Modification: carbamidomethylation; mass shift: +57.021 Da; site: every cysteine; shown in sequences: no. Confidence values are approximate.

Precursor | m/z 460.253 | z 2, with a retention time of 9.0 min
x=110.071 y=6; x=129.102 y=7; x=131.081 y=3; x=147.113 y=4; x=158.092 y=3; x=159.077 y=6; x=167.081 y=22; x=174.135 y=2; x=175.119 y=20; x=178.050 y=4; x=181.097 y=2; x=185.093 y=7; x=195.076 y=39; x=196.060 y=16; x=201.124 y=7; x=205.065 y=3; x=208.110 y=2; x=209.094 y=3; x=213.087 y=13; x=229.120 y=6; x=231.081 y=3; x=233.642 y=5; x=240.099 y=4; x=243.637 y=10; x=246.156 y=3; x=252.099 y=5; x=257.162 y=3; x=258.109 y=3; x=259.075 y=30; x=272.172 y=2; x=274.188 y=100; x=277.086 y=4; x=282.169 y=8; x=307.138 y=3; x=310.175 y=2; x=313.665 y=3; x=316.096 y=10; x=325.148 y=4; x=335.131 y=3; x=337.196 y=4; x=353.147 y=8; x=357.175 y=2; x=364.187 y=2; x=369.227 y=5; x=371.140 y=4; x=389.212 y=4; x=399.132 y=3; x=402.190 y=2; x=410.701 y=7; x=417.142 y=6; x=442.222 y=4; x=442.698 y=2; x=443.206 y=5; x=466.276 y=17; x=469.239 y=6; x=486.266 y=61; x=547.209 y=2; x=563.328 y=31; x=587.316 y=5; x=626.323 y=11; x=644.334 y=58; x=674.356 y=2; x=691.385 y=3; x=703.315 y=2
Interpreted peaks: y(1)-NH3+ at 158.092; y(1)+ at 175.119; a(2)+ at 201.124; b(2)+ at 229.120; y(4)++ at 233.642; y(2)+ at 272.172; y(5)++ at 282.169; b(3)+ at 357.175; y(3)+ at 369.227; y(4)+ at 466.276; y(5)+ at 563.328; y(6)-NH3+ at 674.356; y(6)+ at 691.385
Rank 1: VEQPPPPR
Confidence in the match: 99%
Modified residues: none; Elemental formula: C41H66N12O12; Monoisotopic mass: 918.4923 Da; Matched intensity: 17%; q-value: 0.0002; Protein match: Nectin-4 (NECTIN4, Q5E9Z9); Position in protein: 98-105; Observed mass: 918.491 Da; Residues the ladder does not order: V1-E2
Apparently also in the isolation window: EM[Oxidation]GTPDVR, charge 2, m/z 460.71; its peaks: y(2)+ at 274.188; b(2)+ at 277.086; y(3)+ at 389.212; y(4)+ at 486.266; y(5)+ at 587.316; y(6)+ at 644.334

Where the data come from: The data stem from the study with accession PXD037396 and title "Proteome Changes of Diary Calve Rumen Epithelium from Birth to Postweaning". Species sampled: Bos taurus. Sample conditions: strain: Holstein; material: rumen epithelium. The protein sample was treated with trypsin for digestion. Acquisition details: instrument Q Exactive HF, fragmentation HCD.